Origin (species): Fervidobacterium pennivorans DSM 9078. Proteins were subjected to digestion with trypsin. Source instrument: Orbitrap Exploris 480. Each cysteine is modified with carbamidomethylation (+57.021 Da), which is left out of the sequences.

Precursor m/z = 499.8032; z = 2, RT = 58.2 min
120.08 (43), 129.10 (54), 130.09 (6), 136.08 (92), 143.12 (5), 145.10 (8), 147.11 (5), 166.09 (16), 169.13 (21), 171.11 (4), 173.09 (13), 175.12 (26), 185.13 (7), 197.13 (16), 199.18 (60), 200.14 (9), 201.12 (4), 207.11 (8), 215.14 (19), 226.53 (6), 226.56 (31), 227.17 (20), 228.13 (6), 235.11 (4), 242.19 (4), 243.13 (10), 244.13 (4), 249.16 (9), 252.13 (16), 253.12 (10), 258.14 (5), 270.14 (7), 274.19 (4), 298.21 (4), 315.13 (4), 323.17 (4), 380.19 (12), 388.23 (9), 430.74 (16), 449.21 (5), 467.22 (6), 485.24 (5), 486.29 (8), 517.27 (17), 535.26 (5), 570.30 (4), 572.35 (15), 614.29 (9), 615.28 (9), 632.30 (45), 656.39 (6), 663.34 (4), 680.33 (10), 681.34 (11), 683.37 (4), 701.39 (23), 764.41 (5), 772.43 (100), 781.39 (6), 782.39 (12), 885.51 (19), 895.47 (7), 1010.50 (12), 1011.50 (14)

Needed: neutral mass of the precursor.
Using (m/z − 1.00728) × 2, the mass is 997.592 Da.

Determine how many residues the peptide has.
Residues: 9.

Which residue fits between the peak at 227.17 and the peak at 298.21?
Delta = 71.04; match: alanine (A) (residue mass 71.04).

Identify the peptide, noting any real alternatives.
LLAENLGIR, high, 99%

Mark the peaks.
175.12 y1 | 572.35 y5 | 701.39 y6 | 772.43 y7 | 885.51 y8 | 227.17 b2 | 298.21 b3 | 199.18 a2 | 315.13 int. AEN

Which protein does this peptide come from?
Glutamine-dependent NAD(+) synthetase (nadE, H9UAS8), residues 369 to 377.

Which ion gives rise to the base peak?
m/z 772.43 is labelled y7, which refers to the last 7 residues (AENLGIR), charge 1+.

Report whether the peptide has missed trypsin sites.
None present.